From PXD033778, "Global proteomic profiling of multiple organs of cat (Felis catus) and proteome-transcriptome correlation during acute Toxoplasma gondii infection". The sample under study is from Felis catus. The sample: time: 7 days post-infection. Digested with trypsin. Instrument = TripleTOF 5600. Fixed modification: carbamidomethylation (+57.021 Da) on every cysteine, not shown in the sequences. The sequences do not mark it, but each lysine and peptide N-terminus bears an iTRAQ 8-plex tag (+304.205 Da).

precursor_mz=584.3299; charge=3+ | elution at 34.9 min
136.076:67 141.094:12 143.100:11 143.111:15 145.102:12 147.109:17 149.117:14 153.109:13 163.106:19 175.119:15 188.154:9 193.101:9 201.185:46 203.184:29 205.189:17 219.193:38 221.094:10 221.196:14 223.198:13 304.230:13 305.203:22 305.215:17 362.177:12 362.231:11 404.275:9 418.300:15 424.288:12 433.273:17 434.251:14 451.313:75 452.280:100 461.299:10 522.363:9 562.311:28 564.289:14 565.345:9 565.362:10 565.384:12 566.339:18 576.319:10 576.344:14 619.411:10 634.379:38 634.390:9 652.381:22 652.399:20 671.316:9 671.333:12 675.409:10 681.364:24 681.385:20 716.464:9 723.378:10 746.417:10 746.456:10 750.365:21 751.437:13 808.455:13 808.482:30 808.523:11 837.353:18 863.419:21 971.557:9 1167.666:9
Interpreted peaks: {"451.313": "y1+", "566.339": "y2+", "681.364": "y3+", "452.280": "b1+", "565.362": "b2+", "652.399": "b3+", "808.482": "b5+", "971.557": "b6+", "634.390": "b3-H2O+", "424.288": "a1+", "136.076": "imm. Y"}
Best candidate: FISVGYVDDK [0.99]
Monoisotopic mass: 1749.9763 Da; Precursor error: -4.8 ppm; Intensity explained: 31%; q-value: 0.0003; Measured neutral mass: 1749.968 Da